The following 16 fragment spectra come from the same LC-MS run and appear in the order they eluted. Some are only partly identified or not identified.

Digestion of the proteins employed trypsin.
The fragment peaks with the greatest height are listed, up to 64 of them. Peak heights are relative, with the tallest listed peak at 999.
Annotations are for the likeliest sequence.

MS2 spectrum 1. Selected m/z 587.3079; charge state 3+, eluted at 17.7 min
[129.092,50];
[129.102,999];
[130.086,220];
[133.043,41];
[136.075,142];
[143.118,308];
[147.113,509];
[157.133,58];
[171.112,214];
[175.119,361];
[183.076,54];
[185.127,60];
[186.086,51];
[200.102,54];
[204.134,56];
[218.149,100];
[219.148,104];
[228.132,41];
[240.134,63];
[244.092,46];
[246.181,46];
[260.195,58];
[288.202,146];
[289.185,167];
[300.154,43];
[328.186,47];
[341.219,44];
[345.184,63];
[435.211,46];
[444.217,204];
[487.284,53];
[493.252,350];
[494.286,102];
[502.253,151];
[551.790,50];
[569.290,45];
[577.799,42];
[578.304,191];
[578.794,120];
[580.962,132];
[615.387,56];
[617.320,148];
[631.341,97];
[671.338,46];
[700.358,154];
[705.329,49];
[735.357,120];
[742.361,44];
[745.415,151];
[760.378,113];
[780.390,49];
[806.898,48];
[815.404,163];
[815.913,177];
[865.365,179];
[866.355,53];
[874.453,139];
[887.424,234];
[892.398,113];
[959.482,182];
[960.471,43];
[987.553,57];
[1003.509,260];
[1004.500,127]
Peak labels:
y1 +K	147.113
y2 +A	218.149
y3 +A	289.185
y6 +NLD	631.341
y7 +E	760.378
y9 +AQ	959.482
y15^2+	815.404
b6	700.358
b13^2+	735.357
y1-H2O	129.102
y1-NH3	130.086
y7-H2O	742.361
y15-NH3^2+	806.898
prec-NH3^3+	580.962
internal LDA	300.154
y15^2+ isotope	815.913
Call: KANEEKVAQENLDAAK picked at isotope +2
How sure: 99%
Modified residues: none; Elemental formula: C73H124N22O28; Monoisotopic mass: 1756.8955 Da

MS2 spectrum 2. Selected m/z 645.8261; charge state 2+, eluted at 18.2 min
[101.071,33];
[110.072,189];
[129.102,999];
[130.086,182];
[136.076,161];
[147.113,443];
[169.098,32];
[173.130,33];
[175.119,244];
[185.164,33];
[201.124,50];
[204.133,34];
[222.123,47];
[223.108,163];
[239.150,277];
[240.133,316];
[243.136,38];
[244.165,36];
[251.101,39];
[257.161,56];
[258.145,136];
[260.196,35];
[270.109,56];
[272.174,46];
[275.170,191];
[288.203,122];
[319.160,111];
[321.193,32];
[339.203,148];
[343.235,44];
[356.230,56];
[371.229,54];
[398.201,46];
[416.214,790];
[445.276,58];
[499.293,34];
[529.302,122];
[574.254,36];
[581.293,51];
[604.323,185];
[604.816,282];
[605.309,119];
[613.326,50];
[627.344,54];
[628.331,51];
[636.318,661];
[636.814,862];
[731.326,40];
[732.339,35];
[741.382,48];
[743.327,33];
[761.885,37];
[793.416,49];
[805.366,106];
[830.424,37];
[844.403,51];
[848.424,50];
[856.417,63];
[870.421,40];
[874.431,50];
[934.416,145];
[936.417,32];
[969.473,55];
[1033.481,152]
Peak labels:
y1 +K	147.113
y3 +GD	319.160
y4 +P	416.214
y5 +L	529.302
y7 +M(ox)E	805.366
y8 +E	934.416
y9 +V	1033.481
y10^2+ +K	581.293
b2 +QK	257.161
b3 +V	356.230
b7	874.431
y1-H2O	129.102
y1-NH3	130.086
y4-H2O	398.201
y8-CH4SO	870.421
b2-H2O	239.150
b2-NH3	240.133
b3-NH3	339.203
b7-H2O	856.417
a1	101.071
prec-CH4SO^2+	613.326
prec-H2O^2+	636.318
prec-NH3^2+	636.814
internal PGD	270.109
Call: QKVEM(ox)ELPGDK picked at isotope +1
How sure: 99%
Modified residues: oxidation on M5; Elemental formula: C54H92N14O20S; Monoisotopic mass: 1288.6333 Da

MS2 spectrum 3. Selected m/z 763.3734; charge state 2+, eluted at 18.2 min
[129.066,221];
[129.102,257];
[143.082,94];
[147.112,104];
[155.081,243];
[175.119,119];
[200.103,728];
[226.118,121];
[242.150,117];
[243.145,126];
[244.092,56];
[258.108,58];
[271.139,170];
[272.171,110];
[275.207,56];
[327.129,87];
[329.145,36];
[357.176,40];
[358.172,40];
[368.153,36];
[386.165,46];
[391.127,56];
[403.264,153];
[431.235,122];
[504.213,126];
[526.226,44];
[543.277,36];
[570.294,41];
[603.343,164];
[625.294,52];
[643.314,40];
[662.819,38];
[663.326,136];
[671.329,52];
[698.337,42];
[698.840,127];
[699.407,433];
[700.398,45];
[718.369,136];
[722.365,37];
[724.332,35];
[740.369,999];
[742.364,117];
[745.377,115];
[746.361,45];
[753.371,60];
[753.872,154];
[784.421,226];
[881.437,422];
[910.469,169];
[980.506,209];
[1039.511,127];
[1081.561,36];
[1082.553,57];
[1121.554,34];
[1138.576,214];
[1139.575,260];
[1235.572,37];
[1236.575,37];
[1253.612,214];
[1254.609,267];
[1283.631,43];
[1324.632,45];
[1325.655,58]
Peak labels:
y1 +K	147.112
y2 +K	275.207
y4 +GA	403.264
y6 +AE	603.343
y7 +D	718.369
y8 +Y	881.437
y9 +V	980.506
y10 +T	1081.561
y11 +G	1138.576
y12 +D	1253.612
y13 +A	1324.632
y13^2+	662.819
y14^2+ +A	698.337
b2 +GA	129.066
b3 +A	200.103
b4 +A	271.139
b5 +D	386.165
b8 +GTV	643.314
y1-H2O	129.102
y11-NH3	1121.554
y12-H2O	1235.572
y12-NH3	1236.575
b5-H2O	368.153
b7-H2O	526.226
b8-H2O	625.294
a4	243.145
a5	358.172
prec-H2O^2+	753.371
internal AA	143.082
internal ADG	244.092
internal AAD	258.108
internal AAAD	329.145
y13^2+ isotope	663.326
y14^2+ isotope	698.840
prec-H2O^2+ isotope	753.872
y11 isotope	1139.575
y12 isotope	1254.609
Call: GAAADGTVYDAEGAKK picked at isotope +2
How sure: 99%
Modified residues: none; Elemental formula: C64H102N18O25; Monoisotopic mass: 1522.7264 Da

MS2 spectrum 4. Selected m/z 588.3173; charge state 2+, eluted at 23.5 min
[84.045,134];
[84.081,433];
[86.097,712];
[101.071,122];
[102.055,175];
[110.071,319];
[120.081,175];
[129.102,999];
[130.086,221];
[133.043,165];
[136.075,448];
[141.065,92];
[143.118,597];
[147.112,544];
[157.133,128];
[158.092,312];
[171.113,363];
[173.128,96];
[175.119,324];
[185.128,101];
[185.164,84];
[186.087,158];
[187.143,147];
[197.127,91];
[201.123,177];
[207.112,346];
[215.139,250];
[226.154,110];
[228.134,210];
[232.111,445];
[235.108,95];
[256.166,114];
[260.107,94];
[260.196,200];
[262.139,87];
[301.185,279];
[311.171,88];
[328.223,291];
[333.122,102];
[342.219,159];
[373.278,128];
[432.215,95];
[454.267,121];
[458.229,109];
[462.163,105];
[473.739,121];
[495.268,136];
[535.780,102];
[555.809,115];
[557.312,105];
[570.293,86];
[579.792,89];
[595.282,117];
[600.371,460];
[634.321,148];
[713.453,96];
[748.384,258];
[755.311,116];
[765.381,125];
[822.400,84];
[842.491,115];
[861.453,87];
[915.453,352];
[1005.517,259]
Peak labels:
y1 +K	147.112
y2 +D	262.139
y5 +PKL	600.371
y6 +I	713.453
y7 +E	842.491
y8^2+ +M(ox)	495.268
b2 +NA	186.087
b3 +M(ox)	333.122
b4 +E	462.163
y1-H2O	129.102
y1-NH3	130.086
a2	158.092
prec-CH4SO^2+	555.809
internal PKLD	454.267
immonium E-H2O	84.045
immonium K-NH3	84.081
immonium L/I	86.097
immonium E	102.055
Call: NAM(ox)EIPKLDK picked at isotope +1
How sure: 90%
Modified residues: oxidation on M3; Elemental formula: C50H87N13O17S; Monoisotopic mass: 1173.6064 Da

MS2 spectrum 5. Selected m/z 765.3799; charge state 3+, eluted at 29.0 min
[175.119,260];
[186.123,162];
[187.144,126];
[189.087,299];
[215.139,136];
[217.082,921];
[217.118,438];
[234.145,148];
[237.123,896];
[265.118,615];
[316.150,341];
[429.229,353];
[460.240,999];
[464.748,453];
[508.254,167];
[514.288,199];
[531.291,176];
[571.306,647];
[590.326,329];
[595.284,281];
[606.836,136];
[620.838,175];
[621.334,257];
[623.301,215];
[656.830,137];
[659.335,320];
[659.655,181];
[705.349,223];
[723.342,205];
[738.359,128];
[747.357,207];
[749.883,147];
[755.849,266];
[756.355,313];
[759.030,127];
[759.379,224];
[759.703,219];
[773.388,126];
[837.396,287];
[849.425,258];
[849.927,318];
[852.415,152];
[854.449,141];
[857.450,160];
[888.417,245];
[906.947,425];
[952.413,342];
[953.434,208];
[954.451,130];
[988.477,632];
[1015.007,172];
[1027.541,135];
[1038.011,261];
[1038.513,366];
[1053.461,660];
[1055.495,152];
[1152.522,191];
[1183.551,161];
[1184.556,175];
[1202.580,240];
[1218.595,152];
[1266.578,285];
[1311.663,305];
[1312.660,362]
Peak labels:
y1 +R	175.119
y4 +SVM(ox)	508.254
y5 +S	595.284
y6 +Q	723.342
y7 +N	837.396
y8 +D	952.413
y9 +T	1053.461
y10 +V	1152.522
y11 +N	1266.578
y18^2+	1015.007
b2 +TY	265.118
b5 +LKD	621.334
b7 +VH	857.450
b7^2+	429.229
b8^2+ +A	464.748
b9 +V	1027.541
b9^2+	514.288
b10^2+ +N	571.306
b11^2+ +V	620.838
b15^2+	849.927
y5-CH4SO	531.291
y7-CH4SO	773.388
y8-CH4SO	888.417
y11-CH4SO	1202.580
a2	237.123
prec-H2O^3+	759.030
prec-NH3^3+	759.379
internal TD-CO	189.087
internal TD	217.082
internal VTD	316.150
Call: TYLKDVHAVNVTDNQSSVM(ox)R picked at isotope +1
How sure: 99%
Modified residues: oxidation on M19; Elemental formula: C96H157N29O34S; Monoisotopic mass: 2292.1168 Da

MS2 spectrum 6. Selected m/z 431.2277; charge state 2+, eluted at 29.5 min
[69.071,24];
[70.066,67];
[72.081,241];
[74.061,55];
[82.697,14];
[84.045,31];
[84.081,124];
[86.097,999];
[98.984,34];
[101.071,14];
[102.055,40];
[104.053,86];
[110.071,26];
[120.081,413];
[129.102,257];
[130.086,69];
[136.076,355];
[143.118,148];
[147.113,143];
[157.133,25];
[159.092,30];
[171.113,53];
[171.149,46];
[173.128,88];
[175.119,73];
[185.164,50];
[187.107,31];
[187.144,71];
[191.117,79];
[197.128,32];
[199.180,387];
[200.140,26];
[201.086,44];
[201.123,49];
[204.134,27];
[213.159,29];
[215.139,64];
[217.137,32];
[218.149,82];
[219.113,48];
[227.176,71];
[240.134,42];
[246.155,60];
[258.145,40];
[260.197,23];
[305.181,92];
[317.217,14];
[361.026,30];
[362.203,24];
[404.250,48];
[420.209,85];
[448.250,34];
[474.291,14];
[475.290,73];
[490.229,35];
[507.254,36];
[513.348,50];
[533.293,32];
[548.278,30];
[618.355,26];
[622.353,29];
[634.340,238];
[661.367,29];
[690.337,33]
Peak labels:
y1 +R	175.119
y2 +A	246.155
y4 +ED	490.229
y6 +SL	690.337
b2 +GL	171.113
b3 +S	258.145
b3-H2O	240.134
a2	143.118
immonium E-H2O	84.045
immonium L/I	86.097
immonium E	102.055
Call: GLSLEDAR picked at isotope +1
How sure: 35%

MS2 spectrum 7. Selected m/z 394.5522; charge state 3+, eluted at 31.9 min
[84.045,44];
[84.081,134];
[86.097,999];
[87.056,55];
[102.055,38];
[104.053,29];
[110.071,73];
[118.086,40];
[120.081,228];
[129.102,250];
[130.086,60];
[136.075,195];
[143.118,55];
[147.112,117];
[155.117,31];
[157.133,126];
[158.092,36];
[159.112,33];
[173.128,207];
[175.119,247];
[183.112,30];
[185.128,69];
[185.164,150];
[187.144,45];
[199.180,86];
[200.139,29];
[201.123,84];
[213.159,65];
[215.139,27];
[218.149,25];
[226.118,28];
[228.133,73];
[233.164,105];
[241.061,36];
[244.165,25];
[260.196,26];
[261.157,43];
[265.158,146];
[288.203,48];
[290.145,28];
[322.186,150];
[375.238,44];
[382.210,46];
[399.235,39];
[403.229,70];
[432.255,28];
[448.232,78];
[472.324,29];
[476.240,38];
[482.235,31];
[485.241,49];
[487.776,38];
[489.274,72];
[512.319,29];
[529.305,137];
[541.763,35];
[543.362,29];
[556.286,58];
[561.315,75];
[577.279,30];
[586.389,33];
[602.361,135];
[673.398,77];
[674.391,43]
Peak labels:
y1 +K	147.112
y2 +N	261.157
y4 +LD	489.274
b2 +TI	215.139
b4 +KW	529.305
b4^2+	265.158
b6^2+ +YL	403.229
y1-H2O	129.102
y1-NH3	130.086
a2	187.144
immonium K-NH3	84.081
immonium L/I	86.097
immonium N	87.056
immonium Y	136.075
Call: TIKWYLDNK picked at isotope +1
How sure: 98%
Modified residues: none; Elemental formula: C56H85N13O15; Monoisotopic mass: 1179.6288 Da

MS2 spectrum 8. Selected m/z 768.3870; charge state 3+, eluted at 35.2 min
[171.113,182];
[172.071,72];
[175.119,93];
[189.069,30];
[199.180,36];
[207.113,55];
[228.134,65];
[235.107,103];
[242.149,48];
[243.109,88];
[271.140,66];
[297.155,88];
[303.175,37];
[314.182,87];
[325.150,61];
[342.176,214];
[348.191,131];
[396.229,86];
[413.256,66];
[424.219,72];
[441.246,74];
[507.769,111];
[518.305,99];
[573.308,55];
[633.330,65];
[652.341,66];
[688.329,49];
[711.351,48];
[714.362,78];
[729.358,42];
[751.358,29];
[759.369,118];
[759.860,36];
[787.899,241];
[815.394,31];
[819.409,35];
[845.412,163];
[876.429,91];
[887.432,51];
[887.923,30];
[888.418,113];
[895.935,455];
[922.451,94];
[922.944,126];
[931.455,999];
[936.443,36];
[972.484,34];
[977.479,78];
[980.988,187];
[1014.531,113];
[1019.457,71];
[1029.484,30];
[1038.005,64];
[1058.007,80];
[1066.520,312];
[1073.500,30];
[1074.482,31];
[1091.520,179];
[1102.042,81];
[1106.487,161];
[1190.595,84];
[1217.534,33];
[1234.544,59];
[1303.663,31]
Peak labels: none made
Call: unidentified

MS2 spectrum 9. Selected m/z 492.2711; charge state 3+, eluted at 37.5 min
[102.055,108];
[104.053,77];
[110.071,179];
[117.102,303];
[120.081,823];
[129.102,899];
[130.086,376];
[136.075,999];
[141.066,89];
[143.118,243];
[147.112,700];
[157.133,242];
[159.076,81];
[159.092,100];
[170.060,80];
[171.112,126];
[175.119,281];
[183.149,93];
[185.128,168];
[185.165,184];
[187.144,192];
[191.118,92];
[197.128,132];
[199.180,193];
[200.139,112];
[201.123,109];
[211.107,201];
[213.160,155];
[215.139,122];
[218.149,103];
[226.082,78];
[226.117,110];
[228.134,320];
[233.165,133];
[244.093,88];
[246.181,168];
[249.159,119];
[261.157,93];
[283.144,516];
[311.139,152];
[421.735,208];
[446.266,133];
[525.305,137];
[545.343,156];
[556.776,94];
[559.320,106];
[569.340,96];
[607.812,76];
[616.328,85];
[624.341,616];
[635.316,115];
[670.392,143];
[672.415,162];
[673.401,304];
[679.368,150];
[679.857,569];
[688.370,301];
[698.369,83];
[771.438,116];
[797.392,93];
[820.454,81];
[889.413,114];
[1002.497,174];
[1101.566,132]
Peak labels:
y1 +K	147.112
y2 +V	246.181
y10^2+	624.341
y11^2+ +Q	688.370
b2 +VQ	228.134
b8	1002.497
y1-H2O	129.102
y1-NH3	130.086
y11-H2O^2+	679.368
y11-NH3^2+	679.857
b2-NH3	211.107
a2	200.139
immonium F	120.081
Call: VQN(deam)QIDRFNLVK
How sure: 40%
Could also be: VQNQ(deam)IDRFNLVK (confidence 20%); VQNQIDRFN(deam)LVK (confidence 20%)
The fragments leave the site open.

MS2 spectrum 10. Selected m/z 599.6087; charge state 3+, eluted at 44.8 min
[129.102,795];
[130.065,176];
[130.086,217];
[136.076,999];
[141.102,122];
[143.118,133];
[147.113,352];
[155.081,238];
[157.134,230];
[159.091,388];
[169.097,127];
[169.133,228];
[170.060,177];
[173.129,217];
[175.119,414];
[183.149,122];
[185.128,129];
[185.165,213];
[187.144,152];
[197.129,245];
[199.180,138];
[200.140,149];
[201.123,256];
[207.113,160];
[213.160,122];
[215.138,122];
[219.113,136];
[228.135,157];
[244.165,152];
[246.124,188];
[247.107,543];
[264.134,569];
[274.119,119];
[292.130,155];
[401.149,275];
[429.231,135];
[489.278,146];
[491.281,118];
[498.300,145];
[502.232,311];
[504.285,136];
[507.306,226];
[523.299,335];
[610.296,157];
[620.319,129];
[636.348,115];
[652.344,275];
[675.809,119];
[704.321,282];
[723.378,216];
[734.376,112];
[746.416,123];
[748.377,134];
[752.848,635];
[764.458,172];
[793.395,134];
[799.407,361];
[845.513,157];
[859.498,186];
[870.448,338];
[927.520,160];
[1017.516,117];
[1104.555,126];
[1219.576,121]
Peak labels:
y1 +R	175.119
y4 +GYK	523.299
y5 +E	652.344
y6 +F	799.407
y7 +A	870.448
y8 +F	1017.516
y9 +S	1104.555
y10 +D	1219.576
y10^2+	610.296
y11^2+ +M	675.809
y12^2+ +G	704.321
y13^2+ +P	752.848
y13^3+	502.232
b2 +QY	292.130
b2-H2O	274.119
a2	264.134
internal PGMD	401.149
immonium Y	136.076
Call: QYPGMDSFAFEGYKR picked at isotope +1
How sure: 99%
Modified residues: none; Elemental formula: C82H114N20O24S; Monoisotopic mass: 1794.8036 Da

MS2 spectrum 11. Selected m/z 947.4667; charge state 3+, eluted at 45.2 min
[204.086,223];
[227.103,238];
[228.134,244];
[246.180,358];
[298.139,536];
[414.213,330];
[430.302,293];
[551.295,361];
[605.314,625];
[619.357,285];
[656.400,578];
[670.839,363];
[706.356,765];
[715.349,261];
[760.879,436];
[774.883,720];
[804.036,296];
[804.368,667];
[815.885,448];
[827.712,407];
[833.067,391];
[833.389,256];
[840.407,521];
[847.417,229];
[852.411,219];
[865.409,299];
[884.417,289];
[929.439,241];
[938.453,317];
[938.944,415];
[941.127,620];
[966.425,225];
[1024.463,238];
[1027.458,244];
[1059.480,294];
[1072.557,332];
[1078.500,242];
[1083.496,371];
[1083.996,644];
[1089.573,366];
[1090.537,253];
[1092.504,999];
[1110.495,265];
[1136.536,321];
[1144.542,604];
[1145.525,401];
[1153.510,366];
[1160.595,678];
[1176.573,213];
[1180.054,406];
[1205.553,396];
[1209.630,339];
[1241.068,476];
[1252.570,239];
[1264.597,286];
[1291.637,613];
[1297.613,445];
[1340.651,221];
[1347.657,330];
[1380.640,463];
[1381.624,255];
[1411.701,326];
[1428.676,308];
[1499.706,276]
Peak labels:
y2 +VK	246.180
y4 +AL	430.302
y6 +PE	656.400
y11	1160.595
y12 +M	1291.637
y13 +H	1428.676
y14 +A	1499.706
y15^2+ +M	815.885
y16^2+ +H	884.417
y20^2+	1078.500
y23^3+ +REV	847.417
b10	1072.557
b11 +H	1209.630
b11^2+	605.314
b12 +M	1340.651
b12^2+	670.839
b13 +A	1411.701
b13^2+	706.356
b14^2+ +H	774.883
b15^2+ +M	840.407
b20^2+	1092.504
b22^2+ +PE	1205.553
b23^2+ +A	1241.068
b24^2+ +L	1297.613
b19-NH3^2+	1027.458
b20-H2O^2+	1083.496
b20-NH3^2+	1083.996
prec-H2O^3+	941.127
internal PE	227.103
internal PEA	298.139
Call: AIDREVSTSLHMAHMGC(cam)SSLPEALVK picked at isotope +1
How sure: 90%
Modified residues: carbamidomethylation on C17; Elemental formula: C119H199N35O39S3; Monoisotopic mass: 2838.3827 Da

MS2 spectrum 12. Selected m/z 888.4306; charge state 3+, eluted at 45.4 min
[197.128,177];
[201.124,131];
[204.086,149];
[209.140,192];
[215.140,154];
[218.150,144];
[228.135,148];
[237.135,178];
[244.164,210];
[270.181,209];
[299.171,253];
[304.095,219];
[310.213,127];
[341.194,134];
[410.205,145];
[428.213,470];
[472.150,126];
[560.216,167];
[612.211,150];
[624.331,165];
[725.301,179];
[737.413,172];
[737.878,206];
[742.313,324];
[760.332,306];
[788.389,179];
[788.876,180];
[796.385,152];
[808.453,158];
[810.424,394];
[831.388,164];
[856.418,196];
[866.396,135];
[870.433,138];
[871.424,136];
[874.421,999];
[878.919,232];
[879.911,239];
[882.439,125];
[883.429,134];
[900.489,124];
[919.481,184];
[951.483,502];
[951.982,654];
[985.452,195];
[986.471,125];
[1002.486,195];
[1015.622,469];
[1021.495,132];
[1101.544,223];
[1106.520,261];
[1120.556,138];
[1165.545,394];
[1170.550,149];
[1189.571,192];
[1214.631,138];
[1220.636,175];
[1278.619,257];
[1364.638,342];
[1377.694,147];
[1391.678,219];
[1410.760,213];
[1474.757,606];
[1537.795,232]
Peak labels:
y3 +HGK	341.194
y8	874.421
y9 +Q	1002.486
y10 +Y	1165.545
y11 +L	1278.619
y12 +V	1377.694
y13 +P	1474.757
y13^2+	737.878
y17^2+	951.483
b3 +MGD	304.095
b6 +ANA	560.216
b8 +SI	760.332
y8-CH4SO	810.424
y9-NH3	985.452
y10-CH4SO	1101.544
y11-CH4SO	1214.631
y13-CH4SO	1410.760
y17-CH4SO^2+	919.481
b5-NH3	472.150
b8-H2O	742.313
internal PVL	310.213
internal PTTQ	428.213
internal PTTQPV	624.331
y17^2+ isotope	951.982
Call: MGDANASIPTTQPVLYQPM(ox)FAAHGK picked at isotope +2
How sure: 80%

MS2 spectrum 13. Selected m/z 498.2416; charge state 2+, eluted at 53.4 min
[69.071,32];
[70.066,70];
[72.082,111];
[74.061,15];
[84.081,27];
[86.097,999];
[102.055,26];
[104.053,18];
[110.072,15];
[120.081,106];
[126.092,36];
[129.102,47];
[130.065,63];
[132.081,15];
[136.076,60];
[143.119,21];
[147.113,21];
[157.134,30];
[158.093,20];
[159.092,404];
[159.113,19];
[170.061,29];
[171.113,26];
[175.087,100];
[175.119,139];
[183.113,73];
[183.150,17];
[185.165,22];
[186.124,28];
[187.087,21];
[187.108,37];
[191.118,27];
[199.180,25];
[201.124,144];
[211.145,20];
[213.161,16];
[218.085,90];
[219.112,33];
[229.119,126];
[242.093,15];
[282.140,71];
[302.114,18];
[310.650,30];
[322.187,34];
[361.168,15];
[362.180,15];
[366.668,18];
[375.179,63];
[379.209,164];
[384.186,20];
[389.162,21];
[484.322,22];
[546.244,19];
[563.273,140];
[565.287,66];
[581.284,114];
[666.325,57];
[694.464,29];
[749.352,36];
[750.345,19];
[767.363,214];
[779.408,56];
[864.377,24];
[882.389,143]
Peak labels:
y1 +R	175.119
y2 +F	322.187
y3 +G	379.209
y4 +W(ox)	581.284
y5 +W	767.363
y5^2+	384.186
y6 +D	882.389
b2 +ID	229.119
y1-NH3	158.093
y3-NH3	362.180
y4-H2O	563.273
y6-H2O	864.377
a2	201.124
internal DW	302.114
internal WW(ox)-CO	361.168
internal WW(ox)	389.162
immonium L/I	86.097
immonium F	120.081
immonium W	159.092
Call: IDWW(ox)GFR
How sure: 45%
Could also be: IDW(ox)WGFR (confidence 25%)
The fragments leave the site open.

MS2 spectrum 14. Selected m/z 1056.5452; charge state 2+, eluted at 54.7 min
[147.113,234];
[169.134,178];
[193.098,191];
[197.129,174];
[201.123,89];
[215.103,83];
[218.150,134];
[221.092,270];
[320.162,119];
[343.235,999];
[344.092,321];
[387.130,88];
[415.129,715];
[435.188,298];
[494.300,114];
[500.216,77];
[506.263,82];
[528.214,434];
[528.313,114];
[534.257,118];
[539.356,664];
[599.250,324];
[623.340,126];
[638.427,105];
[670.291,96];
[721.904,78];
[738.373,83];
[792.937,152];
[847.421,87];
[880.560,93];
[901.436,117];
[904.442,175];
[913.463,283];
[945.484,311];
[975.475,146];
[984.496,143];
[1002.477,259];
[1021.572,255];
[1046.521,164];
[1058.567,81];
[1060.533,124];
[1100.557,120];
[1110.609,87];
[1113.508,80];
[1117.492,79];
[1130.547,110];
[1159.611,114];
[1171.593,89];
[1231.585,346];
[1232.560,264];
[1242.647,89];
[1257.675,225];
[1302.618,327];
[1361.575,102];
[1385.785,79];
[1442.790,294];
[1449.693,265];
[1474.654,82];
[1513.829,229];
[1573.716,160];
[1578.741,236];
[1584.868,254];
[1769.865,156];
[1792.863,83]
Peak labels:
y1 +K	147.113
y3 +PV	343.235
y5 +PV	539.356
y6 +V	638.427
y8 +EI	880.560
y10 +DD	1110.609
y11 +F	1257.675
y12 +K	1385.785
y13 +G	1442.790
y13^2+	721.904
y14 +A	1513.829
y15 +A	1584.868
y15^2+	792.937
b3 +C(pyrocam)EA	344.092
b4 +A	415.129
b5 +I	528.214
b6 +A	599.250
b7 +A	670.291
b10 +GKF	1002.477
b11 +D	1117.492
b13 +DE	1361.575
b14 +I	1474.654
b15 +V	1573.716
b17 +PV	1769.865
a5	500.216
internal VP-CO	169.134
internal VP	197.129
Call: C(pyrocam)EAAIAAGKFDDEIVPVPVK
How sure: 70%

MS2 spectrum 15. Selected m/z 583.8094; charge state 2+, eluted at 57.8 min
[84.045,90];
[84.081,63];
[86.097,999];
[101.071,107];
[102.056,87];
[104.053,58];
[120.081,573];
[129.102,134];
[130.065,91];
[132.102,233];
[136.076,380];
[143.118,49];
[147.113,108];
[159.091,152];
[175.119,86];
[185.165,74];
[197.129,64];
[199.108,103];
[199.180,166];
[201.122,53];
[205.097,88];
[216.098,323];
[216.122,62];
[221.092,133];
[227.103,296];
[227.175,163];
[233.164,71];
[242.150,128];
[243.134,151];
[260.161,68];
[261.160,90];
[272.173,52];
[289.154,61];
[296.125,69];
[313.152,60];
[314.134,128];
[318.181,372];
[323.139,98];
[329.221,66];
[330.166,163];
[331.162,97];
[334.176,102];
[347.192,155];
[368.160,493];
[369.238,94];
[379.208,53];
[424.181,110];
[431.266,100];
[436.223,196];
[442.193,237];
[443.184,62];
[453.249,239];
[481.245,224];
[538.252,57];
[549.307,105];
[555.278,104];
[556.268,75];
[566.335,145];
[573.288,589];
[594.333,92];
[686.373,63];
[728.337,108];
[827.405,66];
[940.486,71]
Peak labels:
y1 +I	132.102
y2 +Q	260.161
y3 +S	347.192
y5 +PE	573.288
y6 +L	686.373
b2 +YG	221.092
b3 +F	368.160
b4 +L	481.245
b5 +L	594.333
y2-H2O	242.150
y2-NH3	243.134
y3-NH3	330.166
y5-H2O	555.278
a4	453.249
a5	566.335
internal PE-CO	199.108
internal LL-CO	199.180
internal GF	205.097
internal SQ	216.098
internal PE	227.103
internal LL	227.175
internal FL-CO	233.164
internal FL	261.160
internal PES-H2O	296.125
internal PES	314.134
internal GFL	318.181
internal GFLL	431.266
internal PESQ	442.193
immonium E-H2O	84.045
immonium L/I	86.097
immonium Q	101.071
immonium E	102.056
immonium F	120.081
immonium Y	136.076
Call: YGFLLPESQI
How sure: 99%
Modified residues: none; Elemental formula: C56H83N11O16; Monoisotopic mass: 1165.6019 Da

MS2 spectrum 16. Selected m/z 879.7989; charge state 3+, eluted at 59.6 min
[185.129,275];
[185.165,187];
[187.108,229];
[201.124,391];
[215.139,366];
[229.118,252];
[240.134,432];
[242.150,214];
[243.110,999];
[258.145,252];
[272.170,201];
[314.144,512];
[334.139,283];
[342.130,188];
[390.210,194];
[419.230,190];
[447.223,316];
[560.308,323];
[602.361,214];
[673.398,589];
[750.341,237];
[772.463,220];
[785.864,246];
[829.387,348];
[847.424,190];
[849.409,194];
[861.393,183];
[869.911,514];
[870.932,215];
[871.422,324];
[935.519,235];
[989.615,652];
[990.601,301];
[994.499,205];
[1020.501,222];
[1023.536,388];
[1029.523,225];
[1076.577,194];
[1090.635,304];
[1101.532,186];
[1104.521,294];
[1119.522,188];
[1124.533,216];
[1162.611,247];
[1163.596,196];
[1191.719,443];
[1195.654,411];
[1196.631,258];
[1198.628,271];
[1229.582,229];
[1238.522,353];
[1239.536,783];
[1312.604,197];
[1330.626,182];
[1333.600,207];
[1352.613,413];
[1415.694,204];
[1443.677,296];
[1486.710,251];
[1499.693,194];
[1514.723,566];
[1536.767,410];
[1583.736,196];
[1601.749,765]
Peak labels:
y9	989.615
y10 +T	1090.635
y11 +T	1191.719
y20^2+	1076.577
y22^2+ +GD	1162.611
b3 +GGQ	243.110
b4 +A	314.144
b12	1104.521
b14 +ND	1333.600
y18-H2O^2+	935.519
Call: GGQAGDIEVAAINDLTTPATLAYLLK, carrying a sodium ion in place of a proton (+21.982 Da) at an undetermined site
How sure: 30%